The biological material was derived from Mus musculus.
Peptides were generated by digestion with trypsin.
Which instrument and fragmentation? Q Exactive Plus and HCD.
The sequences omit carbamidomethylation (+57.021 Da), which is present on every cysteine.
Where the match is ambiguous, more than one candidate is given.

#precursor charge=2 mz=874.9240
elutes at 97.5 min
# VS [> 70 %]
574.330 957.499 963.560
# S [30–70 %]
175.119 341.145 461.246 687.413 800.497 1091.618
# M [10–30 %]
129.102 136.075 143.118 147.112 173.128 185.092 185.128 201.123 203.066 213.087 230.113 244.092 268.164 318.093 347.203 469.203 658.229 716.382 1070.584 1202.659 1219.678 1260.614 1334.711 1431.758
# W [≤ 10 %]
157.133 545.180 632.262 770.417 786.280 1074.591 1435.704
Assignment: SDDPDQQYLILNTAR, confident
Elemental formula: C74H117N21O28
Calculated monoisotopic mass: 1747.8377 Da
Precursor mass error: -2.4 ppm
Protein's organism: Mus musculus
Observed mass: 1747.833 Da
Peak labels: y1 (175.119); y3 (347.203); y4 (461.246); y5 (574.330); y6 (687.413); y7 (800.497); y8 (963.560); y9 (1091.618); y10 (1219.678); y11 (1334.711); y12 (1431.758); y12^2 (716.382); b2 (203.066); b3 (318.093); b6 (658.229); y9-NH3 (1074.591); y10-NH3 (1202.659); internal DP-CO (185.092); internal DP (213.087); internal DQ (244.092); internal PDQ (341.145); internal PDQQ (469.203); internal PDQQY (632.262); imm. Y (136.075)